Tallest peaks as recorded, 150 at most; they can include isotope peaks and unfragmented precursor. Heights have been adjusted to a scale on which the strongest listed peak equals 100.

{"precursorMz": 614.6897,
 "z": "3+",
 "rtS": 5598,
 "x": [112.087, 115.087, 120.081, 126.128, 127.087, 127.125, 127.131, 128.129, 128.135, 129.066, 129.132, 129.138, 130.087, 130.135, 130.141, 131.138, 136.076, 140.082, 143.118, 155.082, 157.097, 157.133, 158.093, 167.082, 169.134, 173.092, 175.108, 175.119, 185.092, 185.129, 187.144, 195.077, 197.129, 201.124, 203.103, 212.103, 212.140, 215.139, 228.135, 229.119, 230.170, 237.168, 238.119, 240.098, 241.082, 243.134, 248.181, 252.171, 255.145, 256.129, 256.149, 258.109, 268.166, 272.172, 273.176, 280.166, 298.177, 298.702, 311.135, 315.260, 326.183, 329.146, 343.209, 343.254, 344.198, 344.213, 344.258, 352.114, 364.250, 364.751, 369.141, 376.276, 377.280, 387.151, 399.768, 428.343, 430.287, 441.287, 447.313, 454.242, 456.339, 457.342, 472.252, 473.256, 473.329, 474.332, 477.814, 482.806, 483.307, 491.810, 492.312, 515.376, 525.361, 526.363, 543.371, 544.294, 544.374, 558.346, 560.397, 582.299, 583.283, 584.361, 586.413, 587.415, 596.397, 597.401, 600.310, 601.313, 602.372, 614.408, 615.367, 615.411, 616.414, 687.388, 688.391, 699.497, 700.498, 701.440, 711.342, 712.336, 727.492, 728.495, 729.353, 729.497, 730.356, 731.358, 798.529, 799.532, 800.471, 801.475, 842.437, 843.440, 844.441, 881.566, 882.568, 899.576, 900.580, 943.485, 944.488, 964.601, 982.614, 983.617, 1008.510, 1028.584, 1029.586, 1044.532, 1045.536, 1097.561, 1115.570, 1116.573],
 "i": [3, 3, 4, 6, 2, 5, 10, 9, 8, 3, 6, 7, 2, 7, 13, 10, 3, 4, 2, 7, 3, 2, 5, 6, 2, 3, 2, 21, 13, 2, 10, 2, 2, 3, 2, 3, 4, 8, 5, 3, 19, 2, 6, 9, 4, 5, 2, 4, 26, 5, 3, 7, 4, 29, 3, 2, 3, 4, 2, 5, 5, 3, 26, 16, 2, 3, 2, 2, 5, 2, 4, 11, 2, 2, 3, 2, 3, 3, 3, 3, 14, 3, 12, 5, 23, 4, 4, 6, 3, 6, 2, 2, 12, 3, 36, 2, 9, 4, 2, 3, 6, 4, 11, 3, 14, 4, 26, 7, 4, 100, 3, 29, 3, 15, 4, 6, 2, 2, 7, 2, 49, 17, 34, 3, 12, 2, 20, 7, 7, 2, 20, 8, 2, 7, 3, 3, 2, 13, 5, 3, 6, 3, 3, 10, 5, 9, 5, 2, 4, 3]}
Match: [+229.1629]-LLSAIATTLEQEAPR (very high)
Calculated mass: 1841.0461 Da
Share of listed intensity explained: 66%
Bonds covered: 13 of 14
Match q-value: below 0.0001
Precursor neutral mass: 1841.047 Da
Order not shown by the fragments: A4-I5
Peak annotations:
112.09,immonium R-NH3
126.13,reporter ion
127.13,reporter ion
127.13,reporter ion
128.13,reporter ion
128.14,reporter ion
129.13,reporter ion
129.14,reporter ion
130.14,reporter ion
130.14,reporter ion
131.14,reporter ion
155.08,internal AT-H2O
157.13,internal AI-CO
158.09,y1-NH3+
173.09,internal AT
175.11,internal TT-CO
175.12,y1+
185.09,internal TT-H2O
185.13,internal AI
187.14,internal TL-CO
197.13,internal TL-H2O
201.12,internal LS
203.10,internal TT
215.14,internal TL
230.17,intact tag
240.10,internal EQ-H2O
243.13,internal LE
255.15,y2-NH3+
256.15,y2-NH3+ 13C
258.11,internal EQ
272.17,y2+
273.18,y2+ 13C
311.14,internal QEA-H2O
315.26,a1+
326.18,y3-NH3+
329.15,internal QEA
343.21,y3+
343.25,b1+
344.21,y3+ 13C
344.26,b1+ 13C
369.14,internal EQE-H2O
387.15,internal EQE
428.34,a2+
454.24,y4-H2O+
456.34,b2+
457.34,b2+ 13C
472.25,y4+
473.26,y4+ 13C
515.38,a3+
525.36,b3-H2O+
526.36,b3-H2O+ 13C
543.37,b3+
544.37,b3+ 13C
582.30,y5-H2O+
583.28,y5-NH3+
596.40,b4-H2O+
597.40,b4-H2O+ 13C
600.31,y5+
601.31,y5+ 13C
699.50,a5+
700.50,a5+ 13C
711.34,y6-H2O+
727.49,b5+
728.50,b5+ 13C
729.35,y6+
729.50,b5+ 13C2
730.36,y6+ 13C
731.36,y6+ 13C2
798.53,b6+
799.53,b6+ 13C
842.44,y7+
843.44,y7+ 13C
844.44,y7+ 13C2
881.57,b7-H2O+
882.57,b7-H2O+ 13C
899.58,b7+
900.58,b7+ 13C
943.49,y8+
944.49,y8+ 13C
982.61,b8-H2O+
983.62,b8-H2O+ 13C
1044.53,y9+
1045.54,y9+ 13C
1097.56,y10-H2O+
1115.57,y10+
1116.57,y10+ 13C

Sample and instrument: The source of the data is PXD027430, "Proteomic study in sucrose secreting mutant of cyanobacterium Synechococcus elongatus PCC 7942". Sample origin: Synechococcus elongatus PCC 7942 = FACHB-805. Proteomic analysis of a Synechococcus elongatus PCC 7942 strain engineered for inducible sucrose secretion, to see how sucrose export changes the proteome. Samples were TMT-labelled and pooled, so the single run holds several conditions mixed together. Conditions of this sample: strain: PCC 7942. Proteolytic enzyme: trypsin. The peptides were measured on Q Exactive HF.